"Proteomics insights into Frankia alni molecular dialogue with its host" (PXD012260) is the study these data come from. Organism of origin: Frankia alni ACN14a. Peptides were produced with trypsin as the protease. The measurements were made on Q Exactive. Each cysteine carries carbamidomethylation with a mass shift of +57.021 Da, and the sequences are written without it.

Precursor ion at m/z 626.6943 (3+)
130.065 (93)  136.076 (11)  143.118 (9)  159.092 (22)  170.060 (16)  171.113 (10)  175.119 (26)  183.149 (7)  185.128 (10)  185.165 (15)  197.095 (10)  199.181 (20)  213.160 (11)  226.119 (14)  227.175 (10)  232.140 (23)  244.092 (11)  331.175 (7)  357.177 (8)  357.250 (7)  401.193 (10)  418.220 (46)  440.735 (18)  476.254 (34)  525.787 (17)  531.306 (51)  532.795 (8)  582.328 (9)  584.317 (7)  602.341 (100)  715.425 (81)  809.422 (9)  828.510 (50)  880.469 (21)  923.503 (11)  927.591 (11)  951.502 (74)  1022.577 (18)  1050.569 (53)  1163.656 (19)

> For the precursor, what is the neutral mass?
The expression (m/z − 1.00728) × 3 evaluates to 1877.061 Da.

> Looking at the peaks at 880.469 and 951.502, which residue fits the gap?
A residue mass of 71.037, that of alanine (A), matches the observed gap of 71.033.

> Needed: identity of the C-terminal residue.
R, arginine.

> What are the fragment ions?
y1 +R at 175.119, y2 +G at 232.140, y3 +W at 418.220, y4 +L at 531.306, y5 +A at 602.341, y6 +L at 715.425, y7 +L at 828.510, b3 +GDA at 244.092, b6 +ALR at 584.317, b9 +GPA at 809.422, b10 +A at 880.469, b10++ at 440.735, b11 +A at 951.502, b11++ at 476.254, b12 +V at 1050.569, b12++ at 525.787, b13 +L at 1163.656, b13++ at 582.328, y3-NH3 at 401.193, a11 at 923.503, a12 at 1022.577, internal AV-CO at 143.118, internal AV at 171.113, internal AL at 185.128, internal VL-CO at 185.165, internal LL-CO at 199.181, internal VL at 213.160, internal GPA at 226.119, internal LL at 227.175, imm(W) at 159.092

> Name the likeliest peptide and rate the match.
GDAALRGPAAAVLLALWGR
Probability: 99%

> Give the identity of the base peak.
The signal at m/z 602.341 corresponds to y5, namely the last 5 residues (ALWGR), charge 1+.

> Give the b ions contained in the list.
b3, b6, b9, b10, b11, b12 and b13.